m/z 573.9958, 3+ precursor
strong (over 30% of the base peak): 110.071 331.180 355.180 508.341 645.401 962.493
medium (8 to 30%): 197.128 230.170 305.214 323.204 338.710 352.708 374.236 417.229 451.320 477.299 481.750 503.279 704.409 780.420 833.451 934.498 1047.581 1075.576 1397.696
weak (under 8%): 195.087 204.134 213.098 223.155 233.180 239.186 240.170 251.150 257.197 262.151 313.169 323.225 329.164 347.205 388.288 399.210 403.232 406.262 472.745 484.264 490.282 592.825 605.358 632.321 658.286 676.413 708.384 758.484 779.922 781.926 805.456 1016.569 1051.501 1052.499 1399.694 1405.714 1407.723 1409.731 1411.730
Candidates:
- (+304.21)-EHLFMLHGK(+304.21): 50%
Observed mass: 1718.966 Da
Ions assigned: 110.071 imm. H | 305.214 intact tag | 323.204 y3++ | 406.262 a1+ | 451.320 y1+ | 508.341 y2+ | 645.401 y3+ | 758.484 y4+

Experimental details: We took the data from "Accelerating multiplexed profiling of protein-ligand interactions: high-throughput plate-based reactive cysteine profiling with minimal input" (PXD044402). The biological source of the sample is Homo sapiens. Experimental condition: strain: HEK293T; material: cell lysate; extract: DBIA-labelled cysteine peptides, streptavidin enrichment. For digestion, trypsin was used. Fragment spectra were generated by HCD and measured on Orbitrap Eclipse.